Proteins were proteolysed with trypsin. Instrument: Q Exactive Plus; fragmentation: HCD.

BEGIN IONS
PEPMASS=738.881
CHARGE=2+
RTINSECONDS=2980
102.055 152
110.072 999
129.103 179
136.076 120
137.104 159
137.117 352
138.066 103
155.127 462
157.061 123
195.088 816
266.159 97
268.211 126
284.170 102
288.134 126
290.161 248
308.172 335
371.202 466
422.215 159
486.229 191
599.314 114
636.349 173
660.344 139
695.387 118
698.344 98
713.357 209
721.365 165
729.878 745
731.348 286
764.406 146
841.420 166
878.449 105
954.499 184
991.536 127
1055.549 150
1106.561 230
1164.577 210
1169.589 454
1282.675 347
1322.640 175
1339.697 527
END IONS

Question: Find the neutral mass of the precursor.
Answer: From (m/z − 1.00728) × 2 we get 1475.747 Da.

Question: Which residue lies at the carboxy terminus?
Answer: Lysine, written K.

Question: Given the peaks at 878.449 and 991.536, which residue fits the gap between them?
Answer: Measured gap 113.087 versus residue mass 113.084: a match to leucine or isoleucine (L/I).

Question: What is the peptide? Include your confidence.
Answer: HGINTLQNLDSEK[+8.0142]
Probability: 99%
Could also be: n/a

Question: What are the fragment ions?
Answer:
102.055,immonium E
110.072,immonium H
137.117,y1-H2O
155.127,y1
195.088,b2
266.159,y2-H2O
284.170,y2
290.161,b3-H2O
308.172,b3
371.202,y3
422.215,b4
486.229,y4
599.314,y5
636.349,b6
713.357,y6
729.878,prec-H2O++
764.406,b7
841.420,y7
878.449,b8
954.499,y8
991.536,b9
1055.549,y9
1106.561,b10
1169.589,y10
1282.675,y11
1322.640,b12
1339.697,y12

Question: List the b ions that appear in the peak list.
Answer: b2, b3, b4, b6, b7, b8, b9, b10 and b12.

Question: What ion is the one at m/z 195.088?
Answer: m/z 195.088, ion b2, the first 2 residues (HG), charge 1+.

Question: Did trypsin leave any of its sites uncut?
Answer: The peptide contains none.